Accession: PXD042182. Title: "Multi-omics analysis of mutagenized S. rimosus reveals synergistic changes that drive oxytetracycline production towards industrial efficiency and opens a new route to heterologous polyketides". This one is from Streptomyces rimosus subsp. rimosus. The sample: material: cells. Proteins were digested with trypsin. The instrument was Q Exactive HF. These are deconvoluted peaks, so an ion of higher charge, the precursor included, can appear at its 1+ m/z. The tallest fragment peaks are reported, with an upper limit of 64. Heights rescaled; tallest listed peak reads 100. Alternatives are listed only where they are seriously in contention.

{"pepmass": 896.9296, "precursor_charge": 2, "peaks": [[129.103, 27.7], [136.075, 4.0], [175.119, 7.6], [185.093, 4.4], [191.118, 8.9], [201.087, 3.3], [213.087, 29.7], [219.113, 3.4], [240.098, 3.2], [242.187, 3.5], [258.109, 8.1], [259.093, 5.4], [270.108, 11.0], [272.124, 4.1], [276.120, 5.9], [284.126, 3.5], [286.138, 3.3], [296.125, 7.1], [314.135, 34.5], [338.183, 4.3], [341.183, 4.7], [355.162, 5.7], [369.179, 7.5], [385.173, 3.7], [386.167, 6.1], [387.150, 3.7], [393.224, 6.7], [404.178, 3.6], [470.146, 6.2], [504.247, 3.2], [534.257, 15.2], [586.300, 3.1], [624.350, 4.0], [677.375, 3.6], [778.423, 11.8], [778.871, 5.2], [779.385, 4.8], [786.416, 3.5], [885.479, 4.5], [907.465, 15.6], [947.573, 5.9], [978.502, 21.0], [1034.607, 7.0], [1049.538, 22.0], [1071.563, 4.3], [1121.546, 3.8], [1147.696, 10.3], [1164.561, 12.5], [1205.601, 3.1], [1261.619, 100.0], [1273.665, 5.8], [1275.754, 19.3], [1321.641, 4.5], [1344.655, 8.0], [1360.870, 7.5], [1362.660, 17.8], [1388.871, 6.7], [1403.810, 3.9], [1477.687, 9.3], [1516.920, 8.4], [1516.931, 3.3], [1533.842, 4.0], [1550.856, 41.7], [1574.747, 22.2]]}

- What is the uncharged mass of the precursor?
  It is 1791.845 Da, since (m/z − 1.00728) × 2 gives that value.

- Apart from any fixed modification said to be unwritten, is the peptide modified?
  Nope.

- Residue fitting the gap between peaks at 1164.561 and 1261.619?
  Gap of 97.058 observed, consistent with residue mass 97.053 for proline (P).

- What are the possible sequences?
  AFPDTPDAAETNAVFAR
Assignment confidence: almost certain
Other contenders: none in contention

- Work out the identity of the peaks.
  175.119 is y1, 393.224 is y3, 677.375 is y6, 778.423 is y7, 907.465 is y8, 978.502 is y9, 1049.538 is y10, 1164.561 is y11, 1261.619 is y12, 1362.660 is y13, 1477.687 is y14, 1574.747 is y15, 219.113 is b2, 1344.655 is y13-H2O, 778.871 is y15-H2O 2+, 191.118 is a2, 185.093 is internal-PD-CO, 201.087 is internal-AE, 213.087 is internal-PD, 258.109 is internal-DAA, 272.124 is internal-AAE, 284.126 is internal-PDA, 296.125 is internal-PDT-H2O, 314.135 is internal-PDT, 355.162 is internal-PDAA, 385.173 is internal-TPDA, 387.150 is internal-DAAE

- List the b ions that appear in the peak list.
  b2.

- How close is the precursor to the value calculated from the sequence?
  The calculated m/z equals 896.9287; accordingly, the error equals +1.0 ppm.